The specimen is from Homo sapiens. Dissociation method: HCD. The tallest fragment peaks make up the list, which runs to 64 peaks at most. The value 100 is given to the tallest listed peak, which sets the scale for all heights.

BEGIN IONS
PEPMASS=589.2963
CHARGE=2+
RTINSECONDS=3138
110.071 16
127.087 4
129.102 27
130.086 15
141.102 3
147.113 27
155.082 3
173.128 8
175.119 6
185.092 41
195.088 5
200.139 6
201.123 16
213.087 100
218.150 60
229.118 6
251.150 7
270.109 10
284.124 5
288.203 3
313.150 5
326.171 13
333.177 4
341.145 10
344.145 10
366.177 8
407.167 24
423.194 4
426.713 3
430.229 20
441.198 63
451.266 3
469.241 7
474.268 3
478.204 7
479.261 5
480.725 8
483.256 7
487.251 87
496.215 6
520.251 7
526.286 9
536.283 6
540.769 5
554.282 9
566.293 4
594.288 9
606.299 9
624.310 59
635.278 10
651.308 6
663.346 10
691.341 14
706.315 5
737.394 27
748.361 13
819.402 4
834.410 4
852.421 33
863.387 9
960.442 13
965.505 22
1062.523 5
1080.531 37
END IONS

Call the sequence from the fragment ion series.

The 2+ precursor at m/z 589.2963 corresponds to a neutral mass of 1176.578 Da.

Stepping through the y ions from the C-terminus, beginning from water plus a proton (19.018):
y1 147.113: +128.095 = K
y2 218.150: +71.037 = A
y3 333.177: +115.027 = D
y4 430.229: +97.052 = P
y5 487.251: +57.022 = G
y6 624.310: +137.059 = H
y7 737.394: +113.084 = L/I
y8 852.421: +115.027 = D
y9 965.505: +113.084 = L/I
y10 1080.531: +115.026 = D
Final y -> MH+: 97.05 = P

b series, read from the N-terminus, beginning at a proton (1.007):
b2 213.087: +212.080 = a mass that would fit D + P
b3 326.171: +113.084 = L/I
b4 441.198: +115.027 = D
b5 554.282: +113.084 = L/I
b6 691.341: +137.059 = H
b7 748.361: +57.020 = G
b9 960.442: +212.081 = a mass that would fit D + P
(MH+ - H2O) less the final b ion: 199.13 = a mass that would fit A + K

It matches PDIDIHGPDAK, which is 1176.578 Da by calculation. These steps cannot tell L from I.

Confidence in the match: almost certain
What each peak is: {"b2": 213.087, "y5": 487.251, "b4": 441.198, "y2": 218.150, "y6": 624.310, "a2": 185.092, "y10": 1080.531, "y8": 852.421, "y1": 147.113, "y1-H2O": 129.102, "y7": 737.394, "internal-HGPD": 407.167, "y9": 965.505, "y4": 430.229, "H immonium": 110.071, "y2-NH3": 201.123, "y1-NH3": 130.086, "b6": 691.341, "b9": 960.442, "b3": 326.171, "b7": 748.361, "internal-GPDA": 341.145, "internal-DID": 344.145, "internal-GPD": 270.109, "a6": 663.346, "y6-H2O": 606.299, "a5": 526.286, "b5": 554.282, "b9^2": 480.725, "internal-DIH": 366.177, "y5-H2O": 469.241, "internal-IH": 251.150, "y9^2": 483.256, "internal-DI": 229.118, "y2-H2O": 200.139, "internal-HG": 195.088, "internal-IDIH": 479.261, "y10^2": 540.769, "y10-H2O": 1062.523, "internal-PDA": 284.124, "internal-GP-CO": 127.087, "y3": 333.177, "y8-H2O": 834.410, "internal-GP": 155.082, "y8^2": 426.713}